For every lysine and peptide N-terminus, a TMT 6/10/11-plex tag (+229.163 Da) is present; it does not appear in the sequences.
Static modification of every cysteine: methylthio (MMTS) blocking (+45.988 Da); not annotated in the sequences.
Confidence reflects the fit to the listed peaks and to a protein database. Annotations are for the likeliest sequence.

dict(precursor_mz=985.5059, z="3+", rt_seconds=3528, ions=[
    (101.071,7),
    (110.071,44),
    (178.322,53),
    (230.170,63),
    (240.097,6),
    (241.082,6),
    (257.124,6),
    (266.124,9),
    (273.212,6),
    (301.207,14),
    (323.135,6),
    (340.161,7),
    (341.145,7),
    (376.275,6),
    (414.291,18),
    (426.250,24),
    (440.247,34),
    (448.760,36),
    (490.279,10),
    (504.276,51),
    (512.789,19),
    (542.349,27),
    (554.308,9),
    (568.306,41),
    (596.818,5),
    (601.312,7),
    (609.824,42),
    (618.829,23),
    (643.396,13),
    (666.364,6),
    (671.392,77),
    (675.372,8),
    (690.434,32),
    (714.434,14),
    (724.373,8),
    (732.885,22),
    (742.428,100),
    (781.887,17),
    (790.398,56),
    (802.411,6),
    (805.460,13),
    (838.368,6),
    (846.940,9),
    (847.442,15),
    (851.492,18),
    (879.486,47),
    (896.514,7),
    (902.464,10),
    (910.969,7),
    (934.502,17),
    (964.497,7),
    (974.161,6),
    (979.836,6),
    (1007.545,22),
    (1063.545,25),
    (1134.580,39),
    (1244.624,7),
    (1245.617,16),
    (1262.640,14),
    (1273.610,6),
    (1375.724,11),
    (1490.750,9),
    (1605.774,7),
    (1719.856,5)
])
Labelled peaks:
690.434  y4
805.460  y5
934.502  y6
1063.545  y7
1134.580  y8
1262.640  y9
1375.724  y10
1490.750  y11
1605.774  y12
301.207  b1
414.291  b2
542.349  b3
671.392  b4
742.428  b5
879.486  b6
440.247  b6++
1007.545  b7
504.276  b7++
568.306  b8++
618.829  b9++
675.372  b10++
732.885  b11++
790.398  b12++
846.940  b13++
910.969  b14++
1244.624  y9-H2O
1245.617  y9-NH3
609.824  b9-H2O++
666.364  b10-H2O++
724.373  b11-NH3++
781.887  b12-NH3++
902.464  b14-NH3++
273.212  a1
643.396  a4
714.434  a5
851.492  a6
979.836  p-NH3+++
257.124  int. QQ
266.124  int. HQ
101.071  Q immonium
110.071  H immonium
230.170  intact tag
847.442  b13++ 13C
Rank 1: ALQEAHQQTLDDLQAEEDKVNT, probability 99%
Modified residues: only the fixed ones
Formula: C119[13C]8H206N32[15N]2O46
Calculated mass: 2953.5035 Da
Precursor error: -2.6 ppm
Explained intensity: 81%
Neutral mass: 2953.496 Da
Peptide ends: one end was not made by the enzyme
Order not shown by the fragments: K19-T22

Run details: This one is from Mus musculus. The protease used was trypsin. Data acquired on Orbitrap Fusion Lumos.